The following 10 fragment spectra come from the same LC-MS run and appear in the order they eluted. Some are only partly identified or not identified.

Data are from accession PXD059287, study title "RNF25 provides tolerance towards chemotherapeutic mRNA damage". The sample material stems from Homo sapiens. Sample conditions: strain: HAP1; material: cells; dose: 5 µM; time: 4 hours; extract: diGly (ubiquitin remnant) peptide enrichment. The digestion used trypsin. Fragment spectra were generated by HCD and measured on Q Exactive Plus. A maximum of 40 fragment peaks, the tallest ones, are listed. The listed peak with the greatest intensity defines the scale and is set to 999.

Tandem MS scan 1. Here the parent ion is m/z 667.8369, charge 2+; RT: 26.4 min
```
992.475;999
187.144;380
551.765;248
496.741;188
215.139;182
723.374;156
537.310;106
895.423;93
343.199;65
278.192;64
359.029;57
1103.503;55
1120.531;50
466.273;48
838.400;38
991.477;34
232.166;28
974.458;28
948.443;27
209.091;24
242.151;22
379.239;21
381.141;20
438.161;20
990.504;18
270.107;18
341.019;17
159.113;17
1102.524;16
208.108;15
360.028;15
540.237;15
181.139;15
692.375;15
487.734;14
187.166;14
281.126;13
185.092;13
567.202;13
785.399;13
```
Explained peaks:
y1	181.139
a2	187.144
b2	215.139
internal-LQ	242.151
internal-PGD	270.107
y2	278.192
b3	343.199
y3	379.239
y4	466.273
y10-H2O^2+	487.734
y10^2+	496.741
y5	537.310
y11-H2O^2+	551.765
y7	723.374
y8	838.400
y9	895.423
y10-H2O	974.458
y10	992.475
y11-H2O	1102.524
y11-NH3	1103.503
y11	1120.531
Best match: TLQPGDGEASTPR(+6)
P(correct): 99%
Next best: nothing close
Elemental formula: C48[13C]6H89N17O22
Bond coverage: 10 of 12
Protein's organism: Homo sapiens
Measured neutral mass: 1333.659 Da
Order not fixed by the main ion series: T1-L2, G7-E8

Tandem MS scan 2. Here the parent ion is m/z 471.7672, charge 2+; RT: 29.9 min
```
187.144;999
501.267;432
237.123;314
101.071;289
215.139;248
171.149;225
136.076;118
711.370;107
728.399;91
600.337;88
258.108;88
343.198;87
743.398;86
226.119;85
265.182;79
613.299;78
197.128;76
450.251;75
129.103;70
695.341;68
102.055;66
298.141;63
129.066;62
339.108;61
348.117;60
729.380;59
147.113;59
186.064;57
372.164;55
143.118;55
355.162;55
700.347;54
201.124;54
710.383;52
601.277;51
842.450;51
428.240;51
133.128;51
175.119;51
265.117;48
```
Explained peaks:
imm Q	101.071
y1-H2O	129.103
y1	147.113
a2	187.144
b2-H2O	197.128
b2	215.139
internal-PQ	226.119
internal-QQ(deam)	258.108
b3	343.198
internal-PQQ(deam)	355.162
y4	501.267
y5	600.337
y6-NH3	711.370
y6	728.399
Best match: TIQVPQQ(deam)K
P(correct): 65%
Next best: TIQVPQ(deam)QK, probability 35%
Protein's organism: Homo sapiens
Measured neutral mass: 941.520 Da

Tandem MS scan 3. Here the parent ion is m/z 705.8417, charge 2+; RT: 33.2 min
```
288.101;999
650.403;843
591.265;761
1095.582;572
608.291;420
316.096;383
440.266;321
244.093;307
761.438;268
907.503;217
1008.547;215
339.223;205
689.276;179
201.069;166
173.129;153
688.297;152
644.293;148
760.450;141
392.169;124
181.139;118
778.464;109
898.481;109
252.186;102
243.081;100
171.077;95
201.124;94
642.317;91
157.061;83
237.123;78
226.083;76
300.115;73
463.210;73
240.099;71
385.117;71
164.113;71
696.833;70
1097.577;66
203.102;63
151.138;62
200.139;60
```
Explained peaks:
y1	151.138
y2	252.186
a2	288.101
b2	316.096
b3-H2O	385.117
y4	440.266
y6	650.403
prec-H2O^2+	696.833
y7-H2O	760.450
y7-NH3	761.438
y7	778.464
y8	907.503
y9	1008.547
y10	1095.582
Best match: SC[+125.0477]STEQPLTSTK[+4.0251]
P(correct): 90%
Next best: nothing close
Protein's organism: Homo sapiens
Measured neutral mass: 1409.669 Da

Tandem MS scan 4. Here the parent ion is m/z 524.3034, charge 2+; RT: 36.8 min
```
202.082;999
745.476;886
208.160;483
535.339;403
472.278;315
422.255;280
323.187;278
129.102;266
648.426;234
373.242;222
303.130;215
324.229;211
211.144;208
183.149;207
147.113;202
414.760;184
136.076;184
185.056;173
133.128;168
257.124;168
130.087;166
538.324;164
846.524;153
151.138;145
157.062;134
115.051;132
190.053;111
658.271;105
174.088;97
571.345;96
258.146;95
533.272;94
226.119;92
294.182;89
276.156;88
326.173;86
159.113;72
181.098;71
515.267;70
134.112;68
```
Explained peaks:
y1-H2O	133.128
y1-NH3	134.112
y1	151.138
a2	174.088
internal-PI-CO	183.149
b2-NH3	185.056
b2	202.082
y2	208.160
internal-PI	211.144
b3	303.130
y3	323.187
internal-PIL	324.229
y7^2+	373.242
y8-H2O^2+	414.760
y4	422.255
y9-NH3^2+	472.278
y5	535.339
internal-PILVD	538.324
y6	648.426
y7	745.476
y8	846.524
Best match: SNTPILVDGK(+4)
P(correct): 99%
Next best: nothing close
Elemental formula: C45H74[2H]4N12O16
Bond coverage: 8 of 9
Protein's organism: Homo sapiens
Measured neutral mass: 1046.592 Da
Order not fixed by the main ion series: S1-N2

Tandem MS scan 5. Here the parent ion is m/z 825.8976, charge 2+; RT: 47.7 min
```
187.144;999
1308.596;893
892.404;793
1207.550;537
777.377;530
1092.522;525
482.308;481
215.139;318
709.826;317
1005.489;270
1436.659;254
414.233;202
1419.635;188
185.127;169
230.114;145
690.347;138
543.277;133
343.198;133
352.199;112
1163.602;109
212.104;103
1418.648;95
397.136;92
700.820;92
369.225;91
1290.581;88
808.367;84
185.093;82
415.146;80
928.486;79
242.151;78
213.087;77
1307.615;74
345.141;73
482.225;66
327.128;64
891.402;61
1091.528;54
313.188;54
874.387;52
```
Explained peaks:
y1	185.127
a2	187.144
internal-QT-H2O	212.104
b2	215.139
internal-QT	230.114
internal-LQ	242.151
y2	313.188
internal-QTD-H2O	327.128
b3	343.198
internal-QTD	345.141
y3	414.233
y4	543.277
y5	690.347
y12-H2O^2+	709.826
y6	777.377
y7-H2O	874.387
y7	892.404
y8	1005.489
y9	1092.522
y10	1207.550
y11-H2O	1290.581
y11	1308.596
y12-H2O	1418.648
y12-NH3	1419.635
y12	1436.659
Best match: TLQTDSIDSFETQR(+10)
P(correct): 99%
Next best: nothing close
Elemental formula: C62[13C]6H109N15[15N]4O28
Bond coverage: 12 of 13
Protein's organism: Homo sapiens
Measured neutral mass: 1649.781 Da
Order not fixed by the main ion series: T1-L2

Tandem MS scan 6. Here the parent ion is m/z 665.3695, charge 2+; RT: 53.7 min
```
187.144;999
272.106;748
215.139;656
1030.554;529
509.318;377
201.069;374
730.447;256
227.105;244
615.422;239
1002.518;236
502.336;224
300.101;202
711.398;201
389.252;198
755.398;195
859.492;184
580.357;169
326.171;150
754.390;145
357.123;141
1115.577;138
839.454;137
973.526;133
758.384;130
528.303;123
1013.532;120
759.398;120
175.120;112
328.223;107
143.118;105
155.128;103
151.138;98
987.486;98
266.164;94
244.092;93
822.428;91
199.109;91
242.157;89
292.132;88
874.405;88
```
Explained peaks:
y1	155.128
a2	187.144
b2	215.139
y2	242.157
b3	328.223
y5	509.318
y6	580.357
y7	711.398
y8-NH3	822.428
y8	839.454
y9	1002.518
Best match: TLIYQMAPAVSK(+8)
P(correct): 99%
Next best: nothing close
Elemental formula: C54[13C]6H100N12[15N]2O17S
Bond coverage: 8 of 11
Protein's organism: Homo sapiens
Measured neutral mass: 1328.724 Da
Order not fixed by the main ion series: T1-L2, P8-V10

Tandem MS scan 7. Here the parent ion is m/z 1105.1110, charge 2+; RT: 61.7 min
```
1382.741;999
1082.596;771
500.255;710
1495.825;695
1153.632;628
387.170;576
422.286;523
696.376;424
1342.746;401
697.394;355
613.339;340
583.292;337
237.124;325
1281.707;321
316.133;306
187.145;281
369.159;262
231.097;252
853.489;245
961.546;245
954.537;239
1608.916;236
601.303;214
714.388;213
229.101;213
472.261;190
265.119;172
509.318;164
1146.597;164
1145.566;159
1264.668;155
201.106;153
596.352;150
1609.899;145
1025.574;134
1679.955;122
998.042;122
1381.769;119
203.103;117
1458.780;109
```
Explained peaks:
a2	187.145
internal-PM-CO	201.106
internal-PM	229.101
internal-PMS	316.133
internal-PMSA	387.170
y4	422.286
internal-PMSAI	500.255
y5	509.318
b6-H2O	583.292
y6	596.352
b6	601.303
internal-PMSAII	613.339
b7-H2O	696.376
y7	697.394
b7	714.388
y9	853.489
y10	954.537
y21^2+	998.042
y11	1025.574
y12	1082.596
y13	1153.632
y14-NH3	1264.668
y15	1382.741
y16	1495.825
y17	1608.916
y18	1679.955
Best match: TIPMSAIITQAGATGVTSSPGIK(+8)
P(correct): 99%
Next best: nothing close
Elemental formula: C89[13C]6H165N23[15N]2O32S
Bond coverage: 14 of 22
Protein's organism: Homo sapiens
Measured neutral mass: 2208.207 Da
Order not fixed by the main ion series: T1-I2, P3-S5, T9-Q10, G15-V16, P20-K23

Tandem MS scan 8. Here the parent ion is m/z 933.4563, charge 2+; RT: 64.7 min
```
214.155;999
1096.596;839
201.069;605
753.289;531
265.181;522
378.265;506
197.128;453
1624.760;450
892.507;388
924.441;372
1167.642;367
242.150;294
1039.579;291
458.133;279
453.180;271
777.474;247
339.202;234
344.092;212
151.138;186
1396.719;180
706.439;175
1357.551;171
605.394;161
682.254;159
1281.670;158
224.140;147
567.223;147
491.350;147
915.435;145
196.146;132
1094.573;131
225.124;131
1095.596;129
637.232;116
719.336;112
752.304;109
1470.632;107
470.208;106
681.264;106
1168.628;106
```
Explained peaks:
y1	151.138
a2	214.155
b2-H2O	224.140
b2-NH3	225.124
b2	242.150
y2	265.181
internal-C[+125.0477]D	344.092
y3	378.265
b3-NH3	453.180
internal-C[+125.0477]DN	458.133
b3	470.208
y4	491.350
b4-H2O	567.223
y5	605.394
b5-H2O	681.264
b5-NH3	682.254
y6	706.439
b6-H2O	752.304
b6-NH3	753.289
y7	777.474
y8	892.507
prec-H2O^2+	924.441
y9	1039.579
y10	1096.596
y11	1167.642
y12	1281.670
b12-H2O	1357.551
y13	1396.719
b13-H2O	1470.632
y14	1624.760
Best match: QLC[+125.0477]DNAGFDATNILNK[+4.0251]
P(correct): 90%
Next best: nothing close
Protein's organism: Homo sapiens
Measured neutral mass: 1864.898 Da

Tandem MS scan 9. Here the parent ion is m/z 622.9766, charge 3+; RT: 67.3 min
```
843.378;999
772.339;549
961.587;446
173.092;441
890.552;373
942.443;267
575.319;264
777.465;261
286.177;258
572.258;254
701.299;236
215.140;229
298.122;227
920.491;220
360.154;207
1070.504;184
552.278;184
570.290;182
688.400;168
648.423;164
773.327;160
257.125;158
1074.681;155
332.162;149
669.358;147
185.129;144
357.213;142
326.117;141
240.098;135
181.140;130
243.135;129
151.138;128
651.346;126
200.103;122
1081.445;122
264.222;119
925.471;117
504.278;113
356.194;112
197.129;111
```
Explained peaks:
y1	181.140
internal-LA	185.129
internal-AQ	200.103
a2	215.140
b2	243.135
internal-QQ	257.125
a3	286.177
internal-QQV	356.194
b5-H2O	552.278
b5	570.290
y3	572.258
b6-H2O	651.346
b6	669.358
y4	701.299
y5	772.339
y6	843.378
b8	925.471
y7	942.443
y8	1070.504
Best match: ELAQQVQQVAAEYC[+125.0477]R[+6.0201]
P(correct): 90%
Next best: nothing close
Protein's organism: Homo sapiens
Measured neutral mass: 1865.908 Da

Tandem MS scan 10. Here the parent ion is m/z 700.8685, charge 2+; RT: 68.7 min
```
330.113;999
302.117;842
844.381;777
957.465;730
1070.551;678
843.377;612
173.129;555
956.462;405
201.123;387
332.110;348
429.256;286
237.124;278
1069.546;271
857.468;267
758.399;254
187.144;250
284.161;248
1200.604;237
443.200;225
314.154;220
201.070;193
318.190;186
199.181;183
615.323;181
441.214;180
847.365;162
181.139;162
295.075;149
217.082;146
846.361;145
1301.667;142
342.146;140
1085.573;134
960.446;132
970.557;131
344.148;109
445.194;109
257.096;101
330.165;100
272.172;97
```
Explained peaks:
a2	173.129
b2	201.123
y2	318.190
y5	758.399
y6	857.468
y7	970.557
y8	1085.573
y9	1200.604
Best match: VTDDLVC[+125.0477]LVYK[+8.0142]
P(correct): 90%
Next best: nothing close
Protein's organism: Homo sapiens
Measured neutral mass: 1399.722 Da